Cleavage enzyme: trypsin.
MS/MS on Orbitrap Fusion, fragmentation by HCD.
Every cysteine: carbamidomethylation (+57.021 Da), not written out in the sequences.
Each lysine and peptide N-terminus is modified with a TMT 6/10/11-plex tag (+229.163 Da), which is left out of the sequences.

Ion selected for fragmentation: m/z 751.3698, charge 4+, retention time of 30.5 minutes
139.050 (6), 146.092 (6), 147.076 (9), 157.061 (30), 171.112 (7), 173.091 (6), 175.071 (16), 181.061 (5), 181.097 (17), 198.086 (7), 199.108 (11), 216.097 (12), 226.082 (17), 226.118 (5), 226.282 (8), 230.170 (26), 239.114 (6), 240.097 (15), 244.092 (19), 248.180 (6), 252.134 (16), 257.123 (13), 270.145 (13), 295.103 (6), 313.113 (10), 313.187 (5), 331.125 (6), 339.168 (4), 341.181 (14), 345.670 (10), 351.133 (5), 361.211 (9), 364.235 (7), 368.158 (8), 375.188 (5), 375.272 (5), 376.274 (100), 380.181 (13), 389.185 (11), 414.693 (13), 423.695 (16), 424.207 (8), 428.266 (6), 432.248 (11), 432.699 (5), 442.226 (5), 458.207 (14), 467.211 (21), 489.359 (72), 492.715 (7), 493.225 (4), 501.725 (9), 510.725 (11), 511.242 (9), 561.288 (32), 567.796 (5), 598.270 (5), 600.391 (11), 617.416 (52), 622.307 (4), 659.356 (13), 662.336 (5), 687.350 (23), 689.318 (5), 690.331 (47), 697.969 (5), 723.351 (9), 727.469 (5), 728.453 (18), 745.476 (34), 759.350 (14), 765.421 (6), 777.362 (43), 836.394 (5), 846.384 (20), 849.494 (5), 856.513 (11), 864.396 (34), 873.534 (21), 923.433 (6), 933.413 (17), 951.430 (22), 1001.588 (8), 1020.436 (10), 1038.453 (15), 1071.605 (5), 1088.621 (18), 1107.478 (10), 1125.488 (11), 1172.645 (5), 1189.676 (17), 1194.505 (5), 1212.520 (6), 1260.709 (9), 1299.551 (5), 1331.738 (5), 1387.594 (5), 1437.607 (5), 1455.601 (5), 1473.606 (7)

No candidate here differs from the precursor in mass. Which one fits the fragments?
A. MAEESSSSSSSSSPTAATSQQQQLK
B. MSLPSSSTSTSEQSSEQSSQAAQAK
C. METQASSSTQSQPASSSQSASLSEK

A

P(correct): 0.99
Fragment ions: 147.08 is int. SS-28, 157.06 is int. SS-18, 171.11 is int. PT-28, 173.09 is int. TA, 175.07 is int. SS, 181.10 is int. PT-18, 198.09 is int. SQ-18, 199.11 is int. PT, 216.10 is int. SQ, 230.17 is tag ion, 252.13 is int. PTA-18, 257.12 is int. QQ, 270.15 is int. PTA, 341.18 is int. PTAA, 361.21 is b(1), 376.27 is y(1), 432.25 is b(2), 442.23 is int. PTAAT, 489.36 is y(2), 561.29 is b(3), 600.39 is y(3)-17, 617.42 is y(3), 662.34 is a(4), 690.33 is b(4), 727.47 is y(4)-18, 728.45 is y(4)-17, 745.48 is y(4), 759.35 is b(5)-18, 765.42 is y(12)^2+, 777.36 is b(5), 836.39 is a(6), 846.38 is b(6)-18, 856.51 is y(5)-17, 864.40 is b(6), 873.53 is y(5), 923.43 is a(7), 933.41 is b(7)-18, 951.43 is b(7), 1001.59 is y(6), 1020.44 is b(8)-18, 1038.45 is b(8), 1071.61 is y(7)-17, 1088.62 is y(7), 1107.48 is b(9)-18, 1125.49 is b(9), 1172.65 is y(8)-17, 1189.68 is y(8), 1194.51 is b(10)-18, 1212.52 is b(10), 1260.71 is y(9), 1299.55 is b(11), 1331.74 is y(10), 1455.60 is b(13)-18, 1473.61 is b(13)